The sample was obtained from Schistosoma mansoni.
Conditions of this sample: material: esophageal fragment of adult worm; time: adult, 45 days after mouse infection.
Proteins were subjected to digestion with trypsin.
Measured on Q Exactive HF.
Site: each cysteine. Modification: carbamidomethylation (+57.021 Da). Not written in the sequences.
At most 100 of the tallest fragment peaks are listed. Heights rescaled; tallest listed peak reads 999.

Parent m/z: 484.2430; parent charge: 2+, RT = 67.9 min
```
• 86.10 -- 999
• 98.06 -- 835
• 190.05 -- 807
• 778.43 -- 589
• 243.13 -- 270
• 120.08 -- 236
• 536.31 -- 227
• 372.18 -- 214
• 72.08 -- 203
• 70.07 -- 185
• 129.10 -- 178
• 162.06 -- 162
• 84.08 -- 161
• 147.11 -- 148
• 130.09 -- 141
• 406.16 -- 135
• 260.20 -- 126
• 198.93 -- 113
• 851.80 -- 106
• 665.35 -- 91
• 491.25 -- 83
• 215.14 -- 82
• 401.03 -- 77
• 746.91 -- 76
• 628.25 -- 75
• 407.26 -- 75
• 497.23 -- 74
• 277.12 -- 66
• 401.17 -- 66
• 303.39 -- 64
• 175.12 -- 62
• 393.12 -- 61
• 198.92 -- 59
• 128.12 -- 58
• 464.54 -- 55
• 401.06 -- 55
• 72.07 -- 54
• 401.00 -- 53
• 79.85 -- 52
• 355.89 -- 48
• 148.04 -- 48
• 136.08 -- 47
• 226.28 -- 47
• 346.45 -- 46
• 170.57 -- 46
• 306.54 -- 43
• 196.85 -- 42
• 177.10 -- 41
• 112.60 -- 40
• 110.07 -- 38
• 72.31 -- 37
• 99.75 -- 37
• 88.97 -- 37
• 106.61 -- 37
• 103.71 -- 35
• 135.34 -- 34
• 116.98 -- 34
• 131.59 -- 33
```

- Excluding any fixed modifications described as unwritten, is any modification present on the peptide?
  Yes. Modification entry: acetylation on the N-terminus and oxidation on M1.

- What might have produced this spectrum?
  1) (ac)-M(ox)LEEFIK, probability 0.99

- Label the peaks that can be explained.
  84.08 is K-NH3 immonium; 86.10 is L/I immonium; 120.08 is F immonium; 129.10 is y1-H2O; 130.09 is y1-NH3; 147.11 is y1; 162.06 is a1; 190.05 is b1; 215.14 is internal LE-CO; 243.13 is internal LE; 260.20 is y2; 277.12 is internal EF; 372.18 is internal LEE; 406.16 is internal EEF; 407.26 is y3; 497.23 is b4-CH4SO; 536.31 is y4; 665.35 is y5; 778.43 is y6

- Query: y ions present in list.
  y1, y2, y3, y4, y5 and y6.

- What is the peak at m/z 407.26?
  The peak at m/z 407.26 is y3: the last 3 residues (FIK), charge 1+.